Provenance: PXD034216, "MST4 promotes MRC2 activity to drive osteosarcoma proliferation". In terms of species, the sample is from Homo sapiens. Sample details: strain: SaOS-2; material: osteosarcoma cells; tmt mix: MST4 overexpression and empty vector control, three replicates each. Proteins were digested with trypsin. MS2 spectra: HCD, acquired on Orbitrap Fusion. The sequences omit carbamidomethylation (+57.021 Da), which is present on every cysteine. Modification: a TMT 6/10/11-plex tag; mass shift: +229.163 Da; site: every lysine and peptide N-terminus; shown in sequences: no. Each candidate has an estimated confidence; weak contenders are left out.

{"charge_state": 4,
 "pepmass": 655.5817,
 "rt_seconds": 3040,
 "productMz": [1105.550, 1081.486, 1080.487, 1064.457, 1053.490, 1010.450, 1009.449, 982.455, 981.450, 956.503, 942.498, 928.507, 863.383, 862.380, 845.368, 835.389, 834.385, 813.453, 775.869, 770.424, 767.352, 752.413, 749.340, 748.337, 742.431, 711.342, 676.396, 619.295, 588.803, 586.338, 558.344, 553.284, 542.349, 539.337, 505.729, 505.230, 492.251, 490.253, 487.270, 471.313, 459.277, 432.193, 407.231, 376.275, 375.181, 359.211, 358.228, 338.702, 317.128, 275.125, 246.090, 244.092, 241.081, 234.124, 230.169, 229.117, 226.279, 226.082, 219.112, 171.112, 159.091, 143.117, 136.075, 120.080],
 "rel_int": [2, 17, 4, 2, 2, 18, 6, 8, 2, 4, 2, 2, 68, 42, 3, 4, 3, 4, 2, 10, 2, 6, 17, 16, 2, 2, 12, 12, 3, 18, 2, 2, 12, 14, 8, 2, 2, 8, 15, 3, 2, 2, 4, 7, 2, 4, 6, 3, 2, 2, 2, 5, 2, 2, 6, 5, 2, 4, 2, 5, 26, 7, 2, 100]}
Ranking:
1) QEVPSWLENMAYEHHYK [high]
Modified residues: only the fixed ones
Explained intensity: 28%
Bonds covered: 14 of 16
Order not fixed by the main ion series: P4-S5, N9-M10
Peak identities: 159.091 -> W immonium, 586.338 -> b3, 487.270 -> b2, 539.337 -> y2, 676.396 -> y3, 770.424 -> b5, 376.275 -> y1, 230.169 -> whole tag, 752.413 -> b5-H2O, 358.228 -> b1, 956.503 -> b6, 813.453 -> y4, 407.231 -> y4++, 338.702 -> y3++, 588.803 -> y7++, 928.507 -> a6, 558.344 -> a3, 711.342 -> y9++, 553.284 -> y6++, 775.869 -> y10++, 942.498 -> y5, 459.277 -> a2, 317.128 -> int. NMA, 136.075 -> Y immonium, 742.431 -> a5, 767.352 -> y10-NH3++